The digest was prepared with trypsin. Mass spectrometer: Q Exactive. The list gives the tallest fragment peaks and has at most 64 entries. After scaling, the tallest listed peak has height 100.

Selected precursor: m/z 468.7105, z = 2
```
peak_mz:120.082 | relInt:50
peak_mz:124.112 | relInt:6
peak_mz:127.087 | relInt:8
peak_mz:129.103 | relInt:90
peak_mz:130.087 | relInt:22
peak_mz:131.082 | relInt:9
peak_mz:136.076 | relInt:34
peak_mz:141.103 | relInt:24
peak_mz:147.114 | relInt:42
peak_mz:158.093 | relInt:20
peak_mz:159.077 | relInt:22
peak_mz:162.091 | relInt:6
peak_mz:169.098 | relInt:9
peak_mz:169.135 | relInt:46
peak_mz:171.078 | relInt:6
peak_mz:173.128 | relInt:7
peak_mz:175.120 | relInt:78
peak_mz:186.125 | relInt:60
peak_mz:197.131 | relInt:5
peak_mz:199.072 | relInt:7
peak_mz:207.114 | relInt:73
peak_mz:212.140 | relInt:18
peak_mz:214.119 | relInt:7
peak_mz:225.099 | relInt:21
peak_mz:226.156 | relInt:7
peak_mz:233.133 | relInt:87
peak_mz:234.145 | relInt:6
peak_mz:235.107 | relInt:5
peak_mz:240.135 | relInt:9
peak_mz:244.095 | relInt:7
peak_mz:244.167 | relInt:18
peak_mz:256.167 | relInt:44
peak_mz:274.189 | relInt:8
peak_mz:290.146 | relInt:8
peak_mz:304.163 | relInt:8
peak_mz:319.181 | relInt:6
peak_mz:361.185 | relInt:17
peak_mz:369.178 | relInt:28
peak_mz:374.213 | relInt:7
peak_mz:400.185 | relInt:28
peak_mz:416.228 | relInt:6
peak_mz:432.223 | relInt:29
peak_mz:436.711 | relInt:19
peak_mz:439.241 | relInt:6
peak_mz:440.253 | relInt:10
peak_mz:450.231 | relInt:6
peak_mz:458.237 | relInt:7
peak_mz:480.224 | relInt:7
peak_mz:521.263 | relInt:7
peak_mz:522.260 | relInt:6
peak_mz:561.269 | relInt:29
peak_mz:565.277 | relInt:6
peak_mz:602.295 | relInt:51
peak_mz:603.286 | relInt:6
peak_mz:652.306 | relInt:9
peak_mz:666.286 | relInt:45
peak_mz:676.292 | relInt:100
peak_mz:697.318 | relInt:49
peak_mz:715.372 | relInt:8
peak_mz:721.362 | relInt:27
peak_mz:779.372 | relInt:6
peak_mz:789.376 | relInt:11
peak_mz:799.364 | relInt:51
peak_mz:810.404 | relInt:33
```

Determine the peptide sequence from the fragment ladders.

The neutral mass of the precursor (m/z 468.7105, 2+) is 935.406 Da.

We read the y series from the C-terminus, starting from water plus a proton (19.018):
y1 175.120: +156.102 = R
y2 290.146: +115.026 = D
y3 361.185: +71.039 = A
y4 432.223: +71.038 = A
y5 561.269: +129.046 = E
y6 676.292: +115.023 = D
y7 789.376: +113.084 = L/I
Last y ion to MH+: 147.04 = M(+15.99)

The peptide matched here is M(+15.99)IDEAADR; its mass is calculated as 935.402 Da. Caveat: nothing in these steps tells L from I.

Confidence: 0.99
Fragment assignments:
- y(1)+, 175.120
- y(2)+, 290.146
- y(3)+, 361.185
- y(4)+, 432.223
- y(5)+, 561.269
- y(6)+, 676.292
- y(7)+, 789.376
- y(1)-NH3+, 158.093
- b(2)-CH4SO+, 197.131
- a(2)+, 233.133
- p-CH4SO++, 436.711